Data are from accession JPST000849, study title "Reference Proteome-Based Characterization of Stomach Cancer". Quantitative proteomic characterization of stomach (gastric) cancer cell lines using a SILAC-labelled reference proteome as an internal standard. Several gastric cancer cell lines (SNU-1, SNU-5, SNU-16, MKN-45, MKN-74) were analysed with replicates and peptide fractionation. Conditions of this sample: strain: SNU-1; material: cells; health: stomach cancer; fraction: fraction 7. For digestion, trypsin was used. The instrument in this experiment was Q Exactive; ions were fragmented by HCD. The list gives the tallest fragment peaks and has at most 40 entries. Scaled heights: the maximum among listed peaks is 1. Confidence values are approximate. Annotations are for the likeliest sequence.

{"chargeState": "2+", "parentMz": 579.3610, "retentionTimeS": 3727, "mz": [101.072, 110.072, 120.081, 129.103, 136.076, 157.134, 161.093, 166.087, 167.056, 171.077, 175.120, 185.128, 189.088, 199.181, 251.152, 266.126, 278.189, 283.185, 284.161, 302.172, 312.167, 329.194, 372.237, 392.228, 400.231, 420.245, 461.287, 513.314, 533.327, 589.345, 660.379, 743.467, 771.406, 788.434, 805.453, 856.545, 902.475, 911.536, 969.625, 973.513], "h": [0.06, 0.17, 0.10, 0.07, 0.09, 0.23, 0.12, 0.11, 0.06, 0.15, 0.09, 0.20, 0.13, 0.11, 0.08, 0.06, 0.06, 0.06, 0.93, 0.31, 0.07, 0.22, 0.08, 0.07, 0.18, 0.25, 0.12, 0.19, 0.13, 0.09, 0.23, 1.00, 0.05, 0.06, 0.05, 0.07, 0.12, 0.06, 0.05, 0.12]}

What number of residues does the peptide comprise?
10 amino acid residues.

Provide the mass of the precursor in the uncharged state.
It comes to 1156.707 Da, via (m/z − 1.00728) × 2.

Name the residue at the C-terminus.
Lysine (K).

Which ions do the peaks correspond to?
m/z 283.185: y2
m/z 420.245: y3
m/z 533.327: y4
m/z 743.467: y6
m/z 372.237: y6++
m/z 856.545: y7
m/z 969.625: y8
m/z 189.088: b2
m/z 302.172: b3
m/z 171.077: b2-H2O
m/z 284.161: b3-H2O
m/z 161.093: a2
m/z 251.152: int. LH
m/z 266.126: int. HQ
m/z 461.287: int. PILH
m/z 589.345: int. PILHQ
m/z 101.072: imm Q
m/z 110.072: imm H

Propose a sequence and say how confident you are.
STLIPILHQK(+8), probability 99%

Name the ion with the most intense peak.
mz=743.467; ion=y6; description=the last 6 residues (PILHQK), charge 1+

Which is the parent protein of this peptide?
Sister chromatid cohesion protein PDS5 homolog A (PDS5A, Q29RF7), residues 718 to 727.

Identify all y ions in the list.
y2, y3, y4, y6, y7 and y8.

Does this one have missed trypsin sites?
None were missed.